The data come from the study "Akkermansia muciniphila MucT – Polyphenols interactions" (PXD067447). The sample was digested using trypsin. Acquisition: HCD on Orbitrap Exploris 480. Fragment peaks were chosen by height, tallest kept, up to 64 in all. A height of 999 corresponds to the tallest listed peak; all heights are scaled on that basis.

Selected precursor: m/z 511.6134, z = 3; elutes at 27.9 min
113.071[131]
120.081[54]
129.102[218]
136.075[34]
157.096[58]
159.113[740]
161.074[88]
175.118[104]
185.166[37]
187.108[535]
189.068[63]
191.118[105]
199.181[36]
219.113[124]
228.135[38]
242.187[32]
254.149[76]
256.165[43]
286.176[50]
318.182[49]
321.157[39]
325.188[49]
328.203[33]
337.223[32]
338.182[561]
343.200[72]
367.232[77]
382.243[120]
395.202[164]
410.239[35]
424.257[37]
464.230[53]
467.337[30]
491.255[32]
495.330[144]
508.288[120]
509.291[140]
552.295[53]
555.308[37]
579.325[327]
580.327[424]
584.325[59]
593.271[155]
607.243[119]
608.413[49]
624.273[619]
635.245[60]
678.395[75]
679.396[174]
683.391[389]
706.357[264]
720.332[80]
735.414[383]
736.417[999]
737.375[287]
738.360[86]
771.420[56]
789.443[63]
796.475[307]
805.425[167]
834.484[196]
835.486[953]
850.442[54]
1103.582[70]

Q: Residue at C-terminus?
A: Arginine, i.e. R.

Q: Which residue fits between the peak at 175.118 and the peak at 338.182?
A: Measured gap 163.064 versus residue mass 163.063: a match to tyrosine (Y).

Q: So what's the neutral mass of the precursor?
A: 1531.818 Da, which is the difference m/z − 1.00728 multiplied by 3.

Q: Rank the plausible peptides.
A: GMIKPGVLLNGDYR (secure)

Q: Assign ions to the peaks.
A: 175.118 y1; 338.182 y2; 624.273 y5; 850.442 y7; 1103.582 y10; 552.295 y10^2+; 189.068 b2; 584.325 b6; 683.391 b7; 796.475 b8; 321.157 y2-NH3; 607.243 y5-NH3; 720.332 y6-NH3; 509.291 b5-H2O; 161.074 a2; 254.149 int(PGV); 367.232 int(PGVL); 382.243 int(KPGV); 136.075 immonium Y
Probably mixed in: SVVGVALGYR, charge 2, m/z 510.80; its peaks: 187.108 b2; 286.176 b3; 343.200 b4; 395.202 y3; 508.288 y4; 579.325 y5; 678.395 y6; 735.414 y7; 834.484 y8